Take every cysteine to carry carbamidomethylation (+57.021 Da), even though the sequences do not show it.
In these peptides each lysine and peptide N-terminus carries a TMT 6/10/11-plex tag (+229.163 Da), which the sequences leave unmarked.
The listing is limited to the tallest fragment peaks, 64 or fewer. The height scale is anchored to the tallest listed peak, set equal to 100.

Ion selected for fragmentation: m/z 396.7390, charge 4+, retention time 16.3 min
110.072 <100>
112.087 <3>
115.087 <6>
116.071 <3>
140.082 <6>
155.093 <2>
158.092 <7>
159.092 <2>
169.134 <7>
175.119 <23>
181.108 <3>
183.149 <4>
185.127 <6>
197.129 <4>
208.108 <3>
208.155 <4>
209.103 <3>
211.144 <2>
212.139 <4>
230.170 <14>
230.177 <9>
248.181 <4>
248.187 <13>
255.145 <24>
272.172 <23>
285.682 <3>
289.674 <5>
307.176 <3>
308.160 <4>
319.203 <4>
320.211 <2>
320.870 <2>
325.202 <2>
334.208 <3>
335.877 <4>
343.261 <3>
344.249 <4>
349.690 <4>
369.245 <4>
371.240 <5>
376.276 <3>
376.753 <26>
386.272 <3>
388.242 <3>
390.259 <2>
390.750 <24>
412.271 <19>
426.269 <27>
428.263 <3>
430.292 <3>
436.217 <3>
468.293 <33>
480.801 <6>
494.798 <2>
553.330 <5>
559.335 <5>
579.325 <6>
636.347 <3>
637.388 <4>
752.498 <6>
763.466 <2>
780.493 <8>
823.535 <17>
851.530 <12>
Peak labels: 175.119 is y1, 272.172 is y2, 371.240 is y3, 468.293 is y4, 386.272 is b1, 285.682 is b3^2+, 334.208 is b4^2+, 780.493 is b5, 390.750 is b5^2+, 851.530 is b6, 426.269 is b6^2+, 494.798 is b7^2+, 158.092 is y1-NH3, 255.145 is y2-NH3, 579.325 is y5-NH3, 553.330 is b3-NH3, 325.202 is b4-H2O^2+, 763.466 is b5-NH3, 752.498 is a5, 823.535 is a6, 169.134 is internal PV-CO, 181.108 is internal AH-CO, 183.149 is internal PL-CO, 185.127 is internal LA, 197.129 is internal PV, 209.103 is internal AH, 211.144 is internal PL, 110.072 is H immonium, 112.087 is R-NH3 immonium, 230.170 is cleaved tag
Peptide call: RPSPLAHQPVPR [99%]
PTMs: only the fixed ones | Molecular formula: C68[13C]4H119N22[15N]O17 | Monoisotopic mass: 1582.9259 Da | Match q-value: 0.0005 | Protein's organism: Homo sapiens | Neutral mass: 1582.927 Da | Order taken from the database: P2-S3

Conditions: The material is from Homo sapiens. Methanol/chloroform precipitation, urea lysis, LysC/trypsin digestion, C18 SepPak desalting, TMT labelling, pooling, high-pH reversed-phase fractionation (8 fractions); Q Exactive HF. The protease used was trypsin. The measurements used Q Exactive HF as the mass spectrometer and HCD for fragmentation.